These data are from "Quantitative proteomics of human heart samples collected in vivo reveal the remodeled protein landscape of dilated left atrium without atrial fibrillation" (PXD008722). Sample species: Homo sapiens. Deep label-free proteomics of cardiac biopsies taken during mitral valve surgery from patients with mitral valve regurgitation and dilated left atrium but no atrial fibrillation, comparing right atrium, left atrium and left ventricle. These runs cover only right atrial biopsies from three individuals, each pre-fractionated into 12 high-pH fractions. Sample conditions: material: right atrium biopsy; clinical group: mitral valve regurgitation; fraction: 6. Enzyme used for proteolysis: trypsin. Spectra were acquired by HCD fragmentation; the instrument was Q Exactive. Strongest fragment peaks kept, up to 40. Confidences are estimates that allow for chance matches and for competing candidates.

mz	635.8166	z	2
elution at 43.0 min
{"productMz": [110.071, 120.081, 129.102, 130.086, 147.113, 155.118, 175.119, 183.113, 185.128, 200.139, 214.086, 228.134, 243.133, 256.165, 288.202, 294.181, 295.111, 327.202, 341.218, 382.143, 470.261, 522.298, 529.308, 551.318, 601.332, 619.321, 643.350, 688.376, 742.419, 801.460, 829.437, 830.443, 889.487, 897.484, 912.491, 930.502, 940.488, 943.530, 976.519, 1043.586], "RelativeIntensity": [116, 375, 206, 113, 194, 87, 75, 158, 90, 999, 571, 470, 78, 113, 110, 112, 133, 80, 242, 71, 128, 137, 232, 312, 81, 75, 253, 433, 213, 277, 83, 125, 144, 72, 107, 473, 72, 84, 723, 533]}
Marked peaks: 120.081: imm F | 175.119: y1+ | 295.111: b2+ | 382.143: b3+ | 529.308: y5+ | 643.350: y6+ | 742.419: y7+ | 889.487: y8+ | 976.519: y9+
Top candidate: FM[Oxidation]SFVNPLSGR - almost certain
Modified residues: oxidation on M2
Chemical formula: C57H87N15O16S
Precursor error: +0.8 ppm
Explained intensity: 25%
Source protein: Myozenin-2 (MYOZ2, Q9NPC6)
Position in protein: 219-229
Taxon: Homo sapiens
Precursor neutral mass: 1269.619 Da
Order not fixed by the main ion series: F1-M2, P7-G10
Probable co-eluting peptide: NLLEIHGSLFK (2+), giving 147.113: y1+ | 228.134: b2+ | 294.181: y2+ | 341.218: b3+ | 470.261: b4+ | 551.318: y5+ | 688.376: y6+ | 801.460: y7+ | 930.502: y8+ | 1043.586: y9+